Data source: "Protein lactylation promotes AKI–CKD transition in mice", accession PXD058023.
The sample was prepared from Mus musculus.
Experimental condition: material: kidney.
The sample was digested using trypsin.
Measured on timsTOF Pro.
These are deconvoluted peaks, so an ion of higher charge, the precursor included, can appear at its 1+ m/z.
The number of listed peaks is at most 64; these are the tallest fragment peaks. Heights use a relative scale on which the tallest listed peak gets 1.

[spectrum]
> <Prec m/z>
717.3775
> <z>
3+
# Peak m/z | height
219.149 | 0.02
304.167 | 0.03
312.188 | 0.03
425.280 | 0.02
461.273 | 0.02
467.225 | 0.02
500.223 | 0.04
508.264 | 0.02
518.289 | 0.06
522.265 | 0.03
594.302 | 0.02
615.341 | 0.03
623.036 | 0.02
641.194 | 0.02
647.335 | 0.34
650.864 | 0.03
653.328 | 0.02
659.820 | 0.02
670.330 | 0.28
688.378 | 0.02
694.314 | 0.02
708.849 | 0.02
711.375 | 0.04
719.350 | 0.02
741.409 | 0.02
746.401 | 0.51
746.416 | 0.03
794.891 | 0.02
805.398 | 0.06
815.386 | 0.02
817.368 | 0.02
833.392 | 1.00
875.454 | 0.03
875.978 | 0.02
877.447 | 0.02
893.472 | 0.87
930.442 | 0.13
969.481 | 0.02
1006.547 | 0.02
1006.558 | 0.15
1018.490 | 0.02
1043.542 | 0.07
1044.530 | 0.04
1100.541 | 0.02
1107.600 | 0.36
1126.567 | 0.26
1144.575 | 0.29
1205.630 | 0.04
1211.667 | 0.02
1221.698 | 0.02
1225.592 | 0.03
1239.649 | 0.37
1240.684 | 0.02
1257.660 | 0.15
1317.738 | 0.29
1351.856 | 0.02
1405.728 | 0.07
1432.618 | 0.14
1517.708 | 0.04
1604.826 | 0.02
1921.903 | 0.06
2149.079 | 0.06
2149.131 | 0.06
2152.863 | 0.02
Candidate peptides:
- HSQFIGYPITLFVEK(+86.04)ER, 90%
Modifications: hydroxyisobutyrylation on K15
Elemental formula: C101H152N24O28
Precursor error: -4.7 ppm
Bonds covered: 10 of 16
Species: Mus musculus
Precursor neutral mass: 2149.111 Da
Order not shown by the fragments: H1-F4, I5-G6, K15-R17
Assignments:
- int PIT, 312.188
- int TLFV, 461.273
- b4, 500.223
- y3, 518.289
- b9^2+, 522.265
- y4, 647.335
- y10-NH3^2+, 650.864
- b6, 670.330
- prec-H2O^3+, 711.375
- y5, 746.401
- a7, 805.398
- b7-H2O, 815.386
- b7, 833.392
- y6-H2O, 875.454
- y6, 893.472
- b8, 930.442
- y7, 1006.558
- y8, 1107.600
- b10-H2O, 1126.567
- b10, 1144.575
- b11-H2O, 1239.649
- b11, 1257.660
- y10, 1317.738